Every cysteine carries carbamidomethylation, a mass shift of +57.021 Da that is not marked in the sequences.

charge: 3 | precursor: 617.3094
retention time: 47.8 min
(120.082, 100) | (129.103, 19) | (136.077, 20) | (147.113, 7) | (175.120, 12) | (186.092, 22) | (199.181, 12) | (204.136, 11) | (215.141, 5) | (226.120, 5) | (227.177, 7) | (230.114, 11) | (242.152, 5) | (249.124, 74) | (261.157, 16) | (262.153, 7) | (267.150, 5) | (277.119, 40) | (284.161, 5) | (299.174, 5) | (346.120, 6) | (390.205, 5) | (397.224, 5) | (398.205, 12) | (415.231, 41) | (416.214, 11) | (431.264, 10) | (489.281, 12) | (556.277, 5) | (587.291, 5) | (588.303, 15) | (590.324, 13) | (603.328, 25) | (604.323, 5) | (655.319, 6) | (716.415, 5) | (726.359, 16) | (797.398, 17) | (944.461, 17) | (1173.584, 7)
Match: FELTSVTQFAAHQENK - 99%
Mods: none
Formula: C82H124N22O27
Precursor error: +3.1 ppm
Intensity explained: 57%
Cleavages seen: 9 of 15
Source protein: DCC-interacting protein 13-beta (APPL2, Q8NEU8)
Taxon: Homo sapiens
Peaks accounted for:
* 120.08 = imm. F
* 129.10 = y_1-H2O+
* 147.11 = y_1+
* 215.14 = int LT
* 230.11 = int TQ
* 249.12 = a_2+
* 261.16 = y_2+
* 277.12 = b_2+
* 390.21 = b_3+
* 416.21 = int SVTQ
* 587.29 = y_10++
* 655.32 = y_5+
* 726.36 = y_6+
* 797.40 = y_7+
* 944.46 = y_8+
* 1173.58 = y_10+

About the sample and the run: Sample origin: Homo sapiens. Fragmentation: HCD.